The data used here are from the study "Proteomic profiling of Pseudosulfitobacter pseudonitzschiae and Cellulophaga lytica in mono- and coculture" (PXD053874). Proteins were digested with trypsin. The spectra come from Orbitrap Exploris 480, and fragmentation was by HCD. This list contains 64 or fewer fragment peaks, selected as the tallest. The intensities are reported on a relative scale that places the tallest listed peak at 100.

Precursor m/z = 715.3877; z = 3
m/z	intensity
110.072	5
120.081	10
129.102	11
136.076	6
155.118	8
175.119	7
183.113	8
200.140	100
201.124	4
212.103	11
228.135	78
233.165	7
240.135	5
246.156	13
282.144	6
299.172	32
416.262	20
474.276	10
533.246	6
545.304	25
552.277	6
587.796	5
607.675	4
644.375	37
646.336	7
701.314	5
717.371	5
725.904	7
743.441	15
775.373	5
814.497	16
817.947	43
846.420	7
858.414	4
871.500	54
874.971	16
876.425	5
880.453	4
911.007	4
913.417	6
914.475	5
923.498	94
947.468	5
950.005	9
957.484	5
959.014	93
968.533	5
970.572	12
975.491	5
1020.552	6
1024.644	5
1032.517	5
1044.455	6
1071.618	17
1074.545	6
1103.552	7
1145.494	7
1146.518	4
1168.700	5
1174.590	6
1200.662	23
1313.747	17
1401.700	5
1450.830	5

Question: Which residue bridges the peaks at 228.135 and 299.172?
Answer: The gap is 71.037, which matches alanine (A), residue mass 71.037.

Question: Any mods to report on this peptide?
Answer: Negative.

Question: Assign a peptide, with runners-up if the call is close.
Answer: NIAPNPSHLETVGAVVEGIAR
Match confidence: 99%

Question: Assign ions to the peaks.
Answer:
- y1 +R, 175.12
- y2 +A, 246.16
- y4 +GI, 416.26
- y5 +E, 545.30
- y6 +V, 644.38
- y7 +V, 743.44
- y9 +GA, 871.50
- y10 +V, 970.57
- y11 +T, 1071.62
- y12 +E, 1200.66
- y13 +L, 1313.75
- y14^2 +H, 725.90
- y16^2 +PS, 817.95
- y17^2 +N, 874.97
- y18^2 +P, 923.50
- y19^2 +A, 959.01
- b2 +NI, 228.14
- b3 +A, 299.17
- b11, 1174.59
- b11^2, 587.80
- b14 +VGA, 1401.70
- b19^2, 950.01
- b3-NH3, 282.14
- a2, 200.14
- int TV-H2O, 183.11
- int TV, 201.12
- int PN, 212.10
- int PNPSH, 533.25
- int PNPSHL, 646.34
- Imm-H, 110.07

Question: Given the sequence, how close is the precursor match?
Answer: Expected m/z 715.3868; deviation +1.3 ppm.